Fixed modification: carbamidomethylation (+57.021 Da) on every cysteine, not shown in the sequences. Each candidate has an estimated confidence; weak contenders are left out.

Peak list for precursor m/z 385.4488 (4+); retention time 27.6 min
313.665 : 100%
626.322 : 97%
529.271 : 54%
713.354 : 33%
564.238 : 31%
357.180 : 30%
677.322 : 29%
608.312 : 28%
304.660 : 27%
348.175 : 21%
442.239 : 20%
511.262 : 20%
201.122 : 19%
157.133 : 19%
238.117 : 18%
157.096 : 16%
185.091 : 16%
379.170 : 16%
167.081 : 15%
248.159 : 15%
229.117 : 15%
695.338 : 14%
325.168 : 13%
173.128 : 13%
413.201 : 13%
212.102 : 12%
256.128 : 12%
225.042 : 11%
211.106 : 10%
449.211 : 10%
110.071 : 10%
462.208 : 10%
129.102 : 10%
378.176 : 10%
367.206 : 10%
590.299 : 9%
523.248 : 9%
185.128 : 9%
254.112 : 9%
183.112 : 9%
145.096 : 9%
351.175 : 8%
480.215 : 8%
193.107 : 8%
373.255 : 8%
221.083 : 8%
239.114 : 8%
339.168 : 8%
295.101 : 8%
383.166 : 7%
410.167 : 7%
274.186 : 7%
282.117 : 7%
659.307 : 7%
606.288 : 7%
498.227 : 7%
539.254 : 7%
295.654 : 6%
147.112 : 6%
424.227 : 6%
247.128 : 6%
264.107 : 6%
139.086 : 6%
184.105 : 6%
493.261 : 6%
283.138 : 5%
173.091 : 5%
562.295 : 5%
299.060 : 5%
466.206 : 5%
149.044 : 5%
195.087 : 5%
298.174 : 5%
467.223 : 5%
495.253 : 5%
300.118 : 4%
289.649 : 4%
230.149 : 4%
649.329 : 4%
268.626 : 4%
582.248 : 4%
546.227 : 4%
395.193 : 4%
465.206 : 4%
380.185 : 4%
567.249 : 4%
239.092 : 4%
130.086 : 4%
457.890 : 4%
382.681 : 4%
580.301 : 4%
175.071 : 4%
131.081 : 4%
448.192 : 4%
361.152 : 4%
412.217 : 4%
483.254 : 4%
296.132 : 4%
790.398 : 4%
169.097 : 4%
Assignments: 313.67 is y6^2+; 626.32 is y6; 529.27 is y5; 357.18 is y7^2+; 608.31 is y6-H2O; 304.66 is y6-H2O^2+; 348.18 is y7-H2O^2+; 442.24 is y4; 511.26 is y5-H2O; 201.12 is a2; 157.13 is int(AL-CO); 238.12 is int(SPA-H2O); 157.10 is int(SP-CO); 185.09 is int(SP); 379.17 is int(PSGH); 167.08 is int(SP-H2O); 248.16 is y2; 229.12 is b2; 695.34 is b8-H2O; 413.20 is b4; 256.13 is int(SPA); 211.11 is b2-H2O; 110.07 is Imm-H; 129.10 is y1-H2O; 367.21 is y3-H2O; 523.25 is b6-H2O; 185.13 is int(AL); 145.10 is int(TA-CO); 480.22 is int(PSGHT); 239.11 is int(HT); 383.17 is int(SGHT); 282.12 is int(SGH); 147.11 is y1; 424.23 is y4-H2O; 264.11 is int(SGH-H2O); 184.11 is y3-H2O^2+; 173.09 is int(TA); 195.09 is int(GH); 298.17 is int(LSP); 300.12 is int(DSP); 230.15 is y2-H2O; 395.19 is b4-H2O; 130.09 is y1-NH3; 296.13 is int(GHT); 169.10 is int(PA)
Match: LDSPAGTALSPSGHTK [99%]
Chemical formula: C65H107N19O24; Monoisotopic mass: 1537.7736 Da; Mass error: -4.9 ppm; Matched intensity: 64%; Source protein: Pyrroline-5-carboxylate reductase 1, mitochondrial (PYCR1, P32322); Measured neutral mass: 1537.766 Da; Stretches of unproven order: L1-D2, S3-P4, A5-L9, G13-H14

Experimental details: The sample is from Homo sapiens. Proteolysis was carried out with trypsin. Fragmentation: HCD.